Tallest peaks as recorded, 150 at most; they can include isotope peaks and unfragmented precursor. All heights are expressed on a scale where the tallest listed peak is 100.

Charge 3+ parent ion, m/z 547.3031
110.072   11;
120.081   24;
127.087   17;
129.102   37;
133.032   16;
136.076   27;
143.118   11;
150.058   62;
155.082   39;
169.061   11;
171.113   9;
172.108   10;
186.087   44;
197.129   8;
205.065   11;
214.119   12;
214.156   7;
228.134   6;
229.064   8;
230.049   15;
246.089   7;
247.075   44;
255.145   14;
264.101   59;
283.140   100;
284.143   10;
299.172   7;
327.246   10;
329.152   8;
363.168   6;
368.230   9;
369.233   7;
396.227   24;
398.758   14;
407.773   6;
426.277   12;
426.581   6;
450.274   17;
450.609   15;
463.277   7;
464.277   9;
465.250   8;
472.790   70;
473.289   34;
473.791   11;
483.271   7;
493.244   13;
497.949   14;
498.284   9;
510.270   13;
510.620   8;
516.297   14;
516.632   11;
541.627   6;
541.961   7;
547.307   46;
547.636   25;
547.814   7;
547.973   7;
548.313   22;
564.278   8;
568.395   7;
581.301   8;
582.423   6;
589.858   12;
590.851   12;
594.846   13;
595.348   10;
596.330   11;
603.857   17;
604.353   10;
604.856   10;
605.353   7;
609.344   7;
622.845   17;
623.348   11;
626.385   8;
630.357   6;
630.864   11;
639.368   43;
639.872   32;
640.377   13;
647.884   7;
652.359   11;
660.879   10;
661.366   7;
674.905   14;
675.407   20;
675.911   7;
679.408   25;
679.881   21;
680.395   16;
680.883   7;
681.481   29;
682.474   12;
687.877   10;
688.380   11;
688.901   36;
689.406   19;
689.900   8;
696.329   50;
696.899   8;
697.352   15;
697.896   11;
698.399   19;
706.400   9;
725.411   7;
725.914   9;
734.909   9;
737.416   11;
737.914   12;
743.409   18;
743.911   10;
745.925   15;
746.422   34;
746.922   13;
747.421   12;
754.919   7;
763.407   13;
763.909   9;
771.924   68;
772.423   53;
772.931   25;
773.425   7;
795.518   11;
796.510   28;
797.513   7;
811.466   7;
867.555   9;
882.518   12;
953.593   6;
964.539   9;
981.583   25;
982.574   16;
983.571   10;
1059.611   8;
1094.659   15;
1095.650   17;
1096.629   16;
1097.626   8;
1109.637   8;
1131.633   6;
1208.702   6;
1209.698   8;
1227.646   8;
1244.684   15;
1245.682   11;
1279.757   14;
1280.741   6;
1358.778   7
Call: PGQLNADLRKLAVNM, high
Error: -0.1 ppm
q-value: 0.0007
Neutral mass: 1638.887 Da
Annotation:
* 283.140 = b_3+
* 472.790 = y_8++
* 771.924 = y_14++
* 150.058 = y_1+
* 264.101 = y_2+
* 772.423 = y_14++ 13C
* 696.329 = b_7+
* 547.307 = p+++
* 186.087 = internal-GQ
* 247.075 = y_2-NH3+
* 639.368 = b_12++
* 155.082 = b_2+
* 688.901 = b_13++
* 473.289 = y_8++ 13C
* 639.872 = b_12++ 13C
* 772.931 = y_14++ 13C2
* 547.636 = p+++ 13C
* 396.227 = b_4+
* 689.406 = b_13++ 13C
* 743.409 = y_13++
* 127.087 = a_2+
* 622.845 = y_11++
* 603.857 = b_11++
* 680.395 = b_13-NH3++
* 745.925 = b_14++
* 1244.684 = y_11+
* 255.145 = a_3+
* 493.244 = b_5-NH3+
* 763.407 = y_14-NH3++
* 510.270 = b_5+
* 640.377 = b_12++ 13C2
* 594.846 = b_11-H2O++
* 214.119 = internal-VN
* 737.914 = b_14-NH3++ 13C
* 143.118 = internal-AV-CO
* 737.416 = b_14-NH3++
* 1245.682 = y_11+ 13C
* 623.348 = y_11++ 13C
* 630.864 = b_12-NH3++
* 473.791 = y_8++ 13C2
* 284.143 = b_3+ 13C
* 595.348 = b_11-H2O++ 13C
* 604.856 = b_11++ 13C2
* 604.353 = b_11++ 13C
* 743.911 = y_13++ 13C
* 464.277 = y_8-NH3++
* 763.909 = y_14-NH3++ 13C
* 368.230 = a_4+
* 734.909 = y_13-NH3++
* 171.113 = internal-AV
* 564.278 = b_6-NH3+
* 581.301 = b_6+
* 1227.646 = y_11-NH3+
* 1059.611 = y_9+
* 605.353 = b_11++ 13C3
* 547.973 = p+++ 13C2
* 299.172 = internal-GQL
* 541.961 = p-NH3+++ 13C
* 1358.778 = b_13-H2O+
* 246.089 = y_2-H2O+
* 483.271 = b_9++
* 363.168 = y_3+
* 228.134 = internal-LN
* 541.627 = p-NH3+++
* 630.357 = b_12-H2O++

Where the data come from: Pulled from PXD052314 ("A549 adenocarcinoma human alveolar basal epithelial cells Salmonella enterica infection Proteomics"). The study covers Escherichia coli and Homo sapiens. Sample details: strain: A549; material: cells. No protease was added before measurement. The measurements used Orbitrap Exploris 480 as the mass spectrometer and HCD for fragmentation.